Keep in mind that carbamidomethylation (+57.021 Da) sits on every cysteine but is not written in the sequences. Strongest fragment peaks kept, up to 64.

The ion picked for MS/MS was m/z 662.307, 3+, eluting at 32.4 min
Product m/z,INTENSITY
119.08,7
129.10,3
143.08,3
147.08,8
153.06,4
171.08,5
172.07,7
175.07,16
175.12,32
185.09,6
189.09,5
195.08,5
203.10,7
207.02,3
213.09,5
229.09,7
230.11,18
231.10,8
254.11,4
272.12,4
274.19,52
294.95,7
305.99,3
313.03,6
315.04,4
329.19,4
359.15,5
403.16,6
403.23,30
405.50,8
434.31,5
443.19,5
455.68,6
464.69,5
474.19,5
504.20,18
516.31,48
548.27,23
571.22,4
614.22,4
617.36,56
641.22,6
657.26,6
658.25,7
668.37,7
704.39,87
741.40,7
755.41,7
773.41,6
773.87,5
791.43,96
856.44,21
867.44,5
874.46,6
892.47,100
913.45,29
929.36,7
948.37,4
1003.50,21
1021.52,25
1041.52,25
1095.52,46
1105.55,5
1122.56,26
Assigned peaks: y1 +R (175.12), y2 +V (274.19), y3 +E (403.23), y4 +L (516.31), y5 +T (617.36), y6 +S (704.39), y7 +S (791.43), y8 +T (892.47), y9 +E (1021.52), y10 +T (1122.56), b2 +SS (175.07), b4 +NN (403.16), b5 +T (504.20), y7-H2O (773.41), y8-H2O (874.46), y9-H2O (1003.50), y10-NH3 (1105.55), b7-H2O (657.26), b7-NH3 (658.25), a2 (147.08), ST-H2O internal (171.08), GN internal (172.07), TT-H2O internal (185.09), ST internal (189.09), TT internal (203.10), TE-H2O internal (213.09), NN internal (229.09), TE internal (231.10)
Rank 1: SSNNTGNSTTETSSTLEVR [almost certain]
Modifications: none
Monoisotopic mass: 1983.8981 Da
Matched intensity: 69%
Bonds covered: 13 of 18
Neutral mass: 1983.899 Da

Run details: Sample from Homo sapiens. Dissociation method: HCD.